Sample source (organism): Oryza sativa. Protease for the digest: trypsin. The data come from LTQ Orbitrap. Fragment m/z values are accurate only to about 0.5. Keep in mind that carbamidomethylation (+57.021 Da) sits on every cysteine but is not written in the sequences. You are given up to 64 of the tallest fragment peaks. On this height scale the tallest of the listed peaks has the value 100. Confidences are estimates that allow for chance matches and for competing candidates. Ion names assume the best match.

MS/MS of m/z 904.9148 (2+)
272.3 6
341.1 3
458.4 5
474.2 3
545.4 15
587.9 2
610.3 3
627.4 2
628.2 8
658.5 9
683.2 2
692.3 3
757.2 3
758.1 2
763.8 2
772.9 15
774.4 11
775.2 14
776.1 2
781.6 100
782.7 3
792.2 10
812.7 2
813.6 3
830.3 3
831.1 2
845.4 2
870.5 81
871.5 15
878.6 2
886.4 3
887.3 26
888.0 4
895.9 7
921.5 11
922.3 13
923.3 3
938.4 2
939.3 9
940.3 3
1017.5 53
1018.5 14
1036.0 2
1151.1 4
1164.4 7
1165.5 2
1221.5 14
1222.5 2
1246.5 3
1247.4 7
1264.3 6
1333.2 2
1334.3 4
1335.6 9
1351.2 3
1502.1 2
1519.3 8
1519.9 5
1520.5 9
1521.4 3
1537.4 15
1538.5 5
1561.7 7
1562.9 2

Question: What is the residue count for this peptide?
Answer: Length: 16 residues.

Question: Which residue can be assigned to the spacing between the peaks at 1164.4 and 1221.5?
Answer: The step is 57.1; glycine (G) has residue mass 57.0 and matches it.

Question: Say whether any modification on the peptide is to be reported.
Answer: None to report.

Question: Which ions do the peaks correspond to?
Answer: y5 at 545.4 | y6 at 658.5 | y8 at 870.5 | y9 at 1017.5 | y10 at 1164.4 | y11 at 1221.5 | y12 at 1335.6 | y14 at 1561.7 | y14^2+ at 781.6 | b4 at 474.2 | b7 at 792.2 | b8 at 939.3 | b11 at 1264.3 | b6-17 at 628.2 | b7-17 at 775.2 | b8-17 at 922.3 | b11-18 at 1246.5 | b11-17 at 1247.4 | b14-17 at 1520.5 | prec-18^2+ at 895.9 | b7-17 iso1 at 776.1 | y8 iso1 at 871.5 | b8-17 iso1 at 923.3 | b8 iso1 at 940.3 | y9 iso1 at 1018.5 | y10 iso1 at 1165.5 | y11 iso1 at 1222.5 | b14-17 iso1 at 1521.4 | y14 iso1 at 1562.9

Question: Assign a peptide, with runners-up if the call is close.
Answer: CSPENGFFPDLSSVPR, 0.99

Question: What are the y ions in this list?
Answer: y5, y6, y8, y9, y10, y11, y12 and y14.

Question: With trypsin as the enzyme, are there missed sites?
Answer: Zero.